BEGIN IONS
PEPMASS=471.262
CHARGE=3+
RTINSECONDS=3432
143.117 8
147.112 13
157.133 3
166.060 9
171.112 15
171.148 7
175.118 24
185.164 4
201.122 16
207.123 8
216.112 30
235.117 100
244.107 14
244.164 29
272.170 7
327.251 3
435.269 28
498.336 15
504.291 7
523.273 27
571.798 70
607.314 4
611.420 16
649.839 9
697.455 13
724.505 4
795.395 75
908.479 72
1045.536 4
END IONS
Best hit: LGVPHISTGDLFR, probability 99%
PTMs: none | Explained intensity: 73% | Cleavages seen: 9 of 12 | Observed mass: 1410.764 Da
Fragment annotation: 235.117 = PH internal, 795.395 = y7, 908.479 = y8, 571.798 = y10^2+, 435.269 = y3, 523.273 = y9^2+, 175.118 = y1, 201.122 = IS internal, 171.112 = b2, 649.839 = y12^2+, 143.117 = a2, 207.123 = PH-28 internal, 504.291 = b5, 607.314 = y5, 1045.536 = y9

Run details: The sample: organism: Homo sapiens; material: dental calculus (archaeological); extract: SP3 protein extraction, trypsin digest. Digested with trypsin. Instrument used: Q Exactive.